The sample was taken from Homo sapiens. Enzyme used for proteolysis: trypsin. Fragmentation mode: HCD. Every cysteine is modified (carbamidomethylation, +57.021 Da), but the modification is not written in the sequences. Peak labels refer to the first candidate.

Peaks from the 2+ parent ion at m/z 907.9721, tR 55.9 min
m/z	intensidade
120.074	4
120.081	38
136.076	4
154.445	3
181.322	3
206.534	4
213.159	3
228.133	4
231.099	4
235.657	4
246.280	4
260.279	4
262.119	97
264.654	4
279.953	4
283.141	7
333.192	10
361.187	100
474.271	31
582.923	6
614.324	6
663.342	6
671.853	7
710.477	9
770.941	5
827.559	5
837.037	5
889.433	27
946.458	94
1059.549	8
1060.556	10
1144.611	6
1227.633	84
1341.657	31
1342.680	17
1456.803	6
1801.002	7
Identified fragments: y7+ 663.342, y9+ 889.433, y10+ 946.458, y11+ 1059.549, y13+ 1227.633, y13++ 614.324, b2+ 262.119, b3+ 361.187, b4+ 474.271, a3+ 333.192, internal VL 213.159, internal LN 228.133, internal NPA 283.141, F immonium 120.081, y11+ 13C 1060.556
Proposed sequence: (+43.01)-AFVLNPAIGPEGLSGSSR, good, 90%
PTMs: carbamylation on the N-terminus | Formula: C79H127N23O26 | Source protein: Glucokinase regulatory protein (GCKR, Q14397) | Location: 242-259 | Organism: Homo sapiens | Measured neutral mass: 1813.930 Da | Order not shown by the fragments: A1-F2, P6-A7, P10-E11, G12-R18